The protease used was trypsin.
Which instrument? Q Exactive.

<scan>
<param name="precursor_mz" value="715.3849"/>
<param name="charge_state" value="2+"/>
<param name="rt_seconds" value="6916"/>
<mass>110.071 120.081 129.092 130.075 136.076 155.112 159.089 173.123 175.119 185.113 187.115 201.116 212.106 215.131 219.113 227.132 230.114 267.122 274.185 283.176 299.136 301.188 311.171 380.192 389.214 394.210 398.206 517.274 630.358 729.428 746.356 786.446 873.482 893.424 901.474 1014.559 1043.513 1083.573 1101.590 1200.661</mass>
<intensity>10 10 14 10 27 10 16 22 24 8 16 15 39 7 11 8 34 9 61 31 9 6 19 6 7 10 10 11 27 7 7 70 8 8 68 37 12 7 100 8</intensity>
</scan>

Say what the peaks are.
175.12: y_1
274.19: y_2
389.21: y_3
517.27: y_4
630.36: y_5
729.43: y_6
786.45: y_7
901.47: y_8
1014.56: y_9
1101.59: y_10
1200.66: y_11
230.11: b_3
1083.57: y_10-H2O
212.11: b_3-H2O
311.17: b_4-H2O
398.21: b_5-H2O

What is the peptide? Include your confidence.
1. AGTVSLDGVLQDVR, probability 99%

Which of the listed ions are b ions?
b3.

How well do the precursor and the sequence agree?
The expected m/z is 715.3859, making the error -1.4 ppm.

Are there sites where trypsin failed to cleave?
Missed sites: 0.

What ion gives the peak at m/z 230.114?
m/z: 230.114 | Ion: b_3 | Description: the first 3 residues (AGT), charge 1+